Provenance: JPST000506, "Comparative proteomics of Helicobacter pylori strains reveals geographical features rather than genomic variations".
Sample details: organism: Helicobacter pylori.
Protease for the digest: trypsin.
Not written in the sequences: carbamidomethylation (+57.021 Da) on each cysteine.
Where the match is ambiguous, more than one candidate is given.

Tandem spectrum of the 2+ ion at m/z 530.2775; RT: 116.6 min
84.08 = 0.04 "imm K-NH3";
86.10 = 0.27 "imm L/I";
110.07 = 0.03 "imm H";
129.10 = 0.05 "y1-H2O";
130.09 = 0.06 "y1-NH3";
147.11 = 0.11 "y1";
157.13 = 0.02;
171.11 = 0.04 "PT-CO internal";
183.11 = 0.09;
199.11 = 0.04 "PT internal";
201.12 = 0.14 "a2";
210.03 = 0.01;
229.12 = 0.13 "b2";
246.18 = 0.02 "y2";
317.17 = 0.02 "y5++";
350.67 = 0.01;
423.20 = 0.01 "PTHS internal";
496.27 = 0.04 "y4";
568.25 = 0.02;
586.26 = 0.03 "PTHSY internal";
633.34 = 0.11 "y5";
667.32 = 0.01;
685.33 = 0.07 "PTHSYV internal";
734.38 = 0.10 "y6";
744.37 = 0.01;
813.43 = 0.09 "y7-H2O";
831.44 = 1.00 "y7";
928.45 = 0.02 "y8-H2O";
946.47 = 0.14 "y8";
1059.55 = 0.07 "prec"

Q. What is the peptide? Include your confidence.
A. IDPTHSYVK (99%)